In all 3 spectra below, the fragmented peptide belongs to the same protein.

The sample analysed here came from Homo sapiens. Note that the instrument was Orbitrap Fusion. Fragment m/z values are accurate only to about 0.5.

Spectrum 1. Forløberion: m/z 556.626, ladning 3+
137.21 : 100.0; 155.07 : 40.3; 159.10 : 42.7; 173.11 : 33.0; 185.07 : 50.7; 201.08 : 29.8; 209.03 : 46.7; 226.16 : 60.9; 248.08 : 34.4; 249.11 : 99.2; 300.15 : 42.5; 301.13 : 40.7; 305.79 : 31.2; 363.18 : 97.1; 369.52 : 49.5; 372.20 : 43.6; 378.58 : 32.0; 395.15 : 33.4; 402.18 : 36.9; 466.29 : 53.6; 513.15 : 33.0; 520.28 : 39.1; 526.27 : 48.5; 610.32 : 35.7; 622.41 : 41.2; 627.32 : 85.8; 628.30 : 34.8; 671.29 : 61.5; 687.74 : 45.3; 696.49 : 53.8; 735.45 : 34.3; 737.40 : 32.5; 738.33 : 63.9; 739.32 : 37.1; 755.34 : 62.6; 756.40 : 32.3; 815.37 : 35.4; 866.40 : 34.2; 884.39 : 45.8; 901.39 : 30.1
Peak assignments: a2 = 249.11, y3 = 363.18, y5 = 627.32, y6 = 755.34, b5 = 671.29, y2 = 226.16, y11(2+) = 696.49, y4 = 526.27, y7 = 884.39, y1 = 155.07, y6+i = 756.40, y6(2+) = 378.58
Peptide call: LYK[Label:13C(6)15N(2)]EELEQTYHAK[Label:13C(6)15N(2)]
Estimated confidence: confident, 99%

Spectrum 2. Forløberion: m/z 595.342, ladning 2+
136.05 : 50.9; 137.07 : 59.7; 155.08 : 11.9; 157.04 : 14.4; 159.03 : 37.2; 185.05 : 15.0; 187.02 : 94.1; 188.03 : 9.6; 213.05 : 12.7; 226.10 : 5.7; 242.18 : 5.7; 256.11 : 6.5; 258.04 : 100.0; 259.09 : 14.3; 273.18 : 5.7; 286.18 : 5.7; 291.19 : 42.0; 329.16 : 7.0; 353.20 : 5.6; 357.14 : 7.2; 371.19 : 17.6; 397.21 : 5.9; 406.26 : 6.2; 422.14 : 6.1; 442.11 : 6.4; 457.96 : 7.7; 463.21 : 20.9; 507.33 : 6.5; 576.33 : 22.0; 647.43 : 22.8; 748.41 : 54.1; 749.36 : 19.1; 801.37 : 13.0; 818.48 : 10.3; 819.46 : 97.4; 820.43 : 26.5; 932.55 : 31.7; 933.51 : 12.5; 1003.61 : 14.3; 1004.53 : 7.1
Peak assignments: b3 = 258.04, y8 = 819.46, b2 = 187.02, y1-H2O = 137.07, y7 = 748.41, y2 = 291.19, a2 = 159.03, y9 = 932.55, y8+i = 820.43, y6 = 647.43, y5 = 576.33, y4 = 463.21, y7+i = 749.36, b4 = 371.19, y10 = 1003.61, y8-H2O = 801.37, y9+i = 933.51, y1 = 155.08, y9-H2O(2+) = 457.96, y10+i = 1004.53, b5 = 442.11, y3 = 406.26, y2-H2O = 273.18, b4-H2O = 353.20
Peptide call: DAALATALGDK[Label:13C(6)15N(2)]K[Label:13C(6)15N(2)]
Estimated confidence: confident, 99%

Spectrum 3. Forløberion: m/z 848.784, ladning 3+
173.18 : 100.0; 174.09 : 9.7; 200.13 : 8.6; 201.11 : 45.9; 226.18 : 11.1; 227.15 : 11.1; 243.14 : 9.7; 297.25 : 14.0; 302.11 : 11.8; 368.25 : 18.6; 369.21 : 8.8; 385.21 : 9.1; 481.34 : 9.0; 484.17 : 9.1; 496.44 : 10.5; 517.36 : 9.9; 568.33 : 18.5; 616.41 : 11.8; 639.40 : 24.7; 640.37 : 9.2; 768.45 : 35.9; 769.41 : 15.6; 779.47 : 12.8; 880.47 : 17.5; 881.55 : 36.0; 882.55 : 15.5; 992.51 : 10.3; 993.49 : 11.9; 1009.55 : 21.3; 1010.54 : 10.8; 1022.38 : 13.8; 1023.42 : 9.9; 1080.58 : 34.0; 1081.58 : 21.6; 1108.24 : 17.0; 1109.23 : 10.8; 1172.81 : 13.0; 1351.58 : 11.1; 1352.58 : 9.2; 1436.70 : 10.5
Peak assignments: a2 = 173.18, b2 = 201.11, y9 = 881.55, y8 = 768.45, y11 = 1080.58, y7 = 639.40, y11+i = 1081.58, y10 = 1009.55, y4 = 368.25, y6 = 568.33, y21(2+) = 1108.24, y8+i = 769.41, y9+i = 882.55, y3 = 297.25, y19(2+) = 1022.38, y22(2+) = 1172.81, a3 = 302.11, y2 = 226.18, b12 = 1351.58, y10+i = 1010.54, y14 = 1436.70, y10-NH3 = 992.51, b12+i = 1352.58, y7+i = 640.37, y8(2+) = 385.21, b5-H2O = 484.17, y5 = 481.34
Peptide call: SLEGDLEDLK[Label:13C(6)15N(2)]DQIAQLEASLAAAK[Label:13C(6)15N(2)]
Estimated confidence: confident, 99%

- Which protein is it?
  Lamin-B1 (LMNB1, P20700).

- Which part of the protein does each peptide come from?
  DAALATALGDKK (146-157), SLEGDLEDLKDQIAQLEASLAAAK (158-181), LYKEELEQTYHAK (259-271).

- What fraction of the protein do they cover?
  Covered residues: 49/586 (8%).